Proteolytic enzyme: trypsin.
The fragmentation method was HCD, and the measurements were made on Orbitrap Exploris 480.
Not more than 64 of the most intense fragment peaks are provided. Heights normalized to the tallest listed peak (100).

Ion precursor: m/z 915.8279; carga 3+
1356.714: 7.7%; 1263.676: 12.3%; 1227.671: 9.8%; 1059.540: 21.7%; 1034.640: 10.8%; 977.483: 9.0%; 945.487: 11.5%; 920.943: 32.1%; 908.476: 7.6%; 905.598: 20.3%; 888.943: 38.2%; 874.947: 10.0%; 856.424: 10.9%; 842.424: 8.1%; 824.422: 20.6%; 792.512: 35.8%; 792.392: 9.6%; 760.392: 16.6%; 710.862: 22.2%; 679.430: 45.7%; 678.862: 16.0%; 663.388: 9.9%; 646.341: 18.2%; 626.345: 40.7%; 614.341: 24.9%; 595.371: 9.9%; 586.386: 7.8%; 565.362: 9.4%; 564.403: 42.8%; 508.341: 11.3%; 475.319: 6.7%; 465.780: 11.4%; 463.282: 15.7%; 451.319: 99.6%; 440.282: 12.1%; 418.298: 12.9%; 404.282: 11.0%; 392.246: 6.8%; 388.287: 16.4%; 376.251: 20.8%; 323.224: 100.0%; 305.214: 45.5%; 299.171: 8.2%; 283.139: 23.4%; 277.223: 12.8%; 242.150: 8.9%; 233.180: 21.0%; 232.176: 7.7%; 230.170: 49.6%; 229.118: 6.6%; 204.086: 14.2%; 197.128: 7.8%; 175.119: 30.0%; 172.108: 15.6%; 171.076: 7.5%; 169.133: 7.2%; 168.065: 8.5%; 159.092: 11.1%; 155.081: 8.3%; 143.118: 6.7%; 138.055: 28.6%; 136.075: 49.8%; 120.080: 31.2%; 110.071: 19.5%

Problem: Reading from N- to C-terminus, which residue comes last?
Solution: Lysine (K).

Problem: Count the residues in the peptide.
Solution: The peptide is 17 residues long.

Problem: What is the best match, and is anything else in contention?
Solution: {"[TMTpro]-ARM[Oxidation]QQQLDEYQELLDIK[TMTpro]": 0.99}

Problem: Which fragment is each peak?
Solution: 451.319 [y1] | 564.403 [y2] | 679.430 [y3] | 792.512 [y4] | 905.598 [y5] | 1034.640 [y6] | 663.388 [y8^2] | 376.251 [b1] | 646.341 [b8^2] | 710.862 [b9^2] | 792.392 [b10^2] | 856.424 [b11^2] | 920.943 [b12^2] | 977.483 [b13^2] | 1227.671 [b8-CH4SO] | 1356.714 [b9-CH4SO] | 136.075 [immonium Y] | 305.214 [cleaved tag]

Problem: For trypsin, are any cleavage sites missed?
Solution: The enzyme failed to cut after R2, giving a count of 1.

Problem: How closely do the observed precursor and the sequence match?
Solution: Calculation gives m/z 915.8294, hence an error of -1.7 ppm.